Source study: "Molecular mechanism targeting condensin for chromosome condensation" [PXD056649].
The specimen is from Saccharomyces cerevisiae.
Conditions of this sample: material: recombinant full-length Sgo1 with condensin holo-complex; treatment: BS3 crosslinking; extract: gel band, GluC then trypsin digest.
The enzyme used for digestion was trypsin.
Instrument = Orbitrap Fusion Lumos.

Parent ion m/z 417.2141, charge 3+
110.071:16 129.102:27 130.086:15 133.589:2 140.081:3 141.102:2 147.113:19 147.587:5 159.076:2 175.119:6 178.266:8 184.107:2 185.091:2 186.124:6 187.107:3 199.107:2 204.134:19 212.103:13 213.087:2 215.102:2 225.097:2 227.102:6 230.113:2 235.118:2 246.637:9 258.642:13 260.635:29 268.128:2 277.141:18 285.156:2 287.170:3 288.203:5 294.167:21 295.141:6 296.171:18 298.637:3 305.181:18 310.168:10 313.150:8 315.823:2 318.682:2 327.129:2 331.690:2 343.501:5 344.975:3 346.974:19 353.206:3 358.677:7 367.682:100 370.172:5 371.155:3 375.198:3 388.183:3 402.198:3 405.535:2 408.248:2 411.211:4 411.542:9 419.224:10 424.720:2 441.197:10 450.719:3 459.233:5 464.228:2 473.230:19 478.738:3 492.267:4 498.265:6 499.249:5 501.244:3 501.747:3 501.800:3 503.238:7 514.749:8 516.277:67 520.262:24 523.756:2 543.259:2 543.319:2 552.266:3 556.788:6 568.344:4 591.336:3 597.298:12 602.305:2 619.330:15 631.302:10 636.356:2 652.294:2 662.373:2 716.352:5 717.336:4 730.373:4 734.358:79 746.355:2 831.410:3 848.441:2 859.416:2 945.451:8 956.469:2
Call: HRPEVDPNTGK (confident, 99%)
Mods: none; Molecular formula: C52H84N18O18; Calculated mass: 1248.6211 Da; Share of listed intensity explained: 82%; Bond coverage: 10 of 10; Protein match: NAD(+) kinase (UTR1, P21373); Protein positions: 277-287; Organism: Saccharomyces cerevisiae; Order not fixed by the main ion series: none
Interpreted peaks:
imm. H 110.071
y1-H2O 129.102
y1-NH3 130.086
y1 147.113
b2^2 147.587
int TG 159.076
int PN-CO 184.107
int DP-CO 185.091
y2-H2O 186.124
y2-NH3 187.107
int PE-CO 199.107
y2 204.134
int PN 212.103
int DP 213.087
int VD 215.102
int PE 227.102
y5^2 258.642
b4^2 260.635
b2-NH3 277.141
y3-H2O 287.170
b2 294.167
int PNT-H2O 295.141
y3 305.181
b5^2 310.168
int PNT 313.150
int DPN 327.129
b6-H2O^2 358.677
b6^2 367.682
int PNTG 370.172
y4-NH3 402.198
precursor-H2O^3 411.211
precursor-NH3^3 411.542
y4 419.224
int PEVD 441.197
b8-H2O^2 464.228
b8^2 473.230
y9^2 478.738
a4 492.267
y5-H2O 498.265
y5-NH3 499.249
b4-NH3 503.238
b9-H2O^2 514.749
y5 516.277
b4 520.262
b9^2 523.756
b10-H2O^2 543.259
b10^2 552.266
y10^2 556.788
a5 591.336
b5-NH3 602.305
b5 619.330
y6 631.302
int PEVDPN 652.294
b6-H2O 716.352
b6-NH3 717.336
y7 730.373
b6 734.358
b7 831.410
y8 859.416
b8 945.451
y9 956.469